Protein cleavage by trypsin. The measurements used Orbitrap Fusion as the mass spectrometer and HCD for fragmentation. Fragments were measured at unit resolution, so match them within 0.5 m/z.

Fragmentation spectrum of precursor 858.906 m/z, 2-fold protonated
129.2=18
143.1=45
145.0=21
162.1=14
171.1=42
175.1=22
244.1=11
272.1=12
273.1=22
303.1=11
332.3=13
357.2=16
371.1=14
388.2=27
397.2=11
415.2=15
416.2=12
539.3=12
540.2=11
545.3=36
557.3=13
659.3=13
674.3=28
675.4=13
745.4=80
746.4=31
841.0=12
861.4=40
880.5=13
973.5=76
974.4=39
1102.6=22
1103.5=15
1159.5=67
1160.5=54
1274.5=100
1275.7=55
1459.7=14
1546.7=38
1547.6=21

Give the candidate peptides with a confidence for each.
AVSGQDGEIDAEELQR - secure

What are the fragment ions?
y11 (1274.5); y6 (745.4); y8 (973.5); y10 (1159.5); y11 isotope (1275.7); y10 isotope (1160.5); a2 (143.1); b2 (171.1); y8 isotope (974.4); y14 (1546.7); y4 (545.3); y6 isotope (746.4); y5 (674.3); y9 (1102.6); y1 (175.1); y14 isotope (1547.6); a5 (415.2); y9 isotope (1103.5); y13 (1459.7); y5 isotope (675.4); y2 (303.1)

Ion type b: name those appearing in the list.
b2.

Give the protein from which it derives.
Grancalcin L homeolog (gca.L, Q6GPL6), residues 50 to 65.

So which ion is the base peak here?
Identity of m/z 1274.5: y11 - the last 11 residues (DGEIDAEELQR), charge 1+.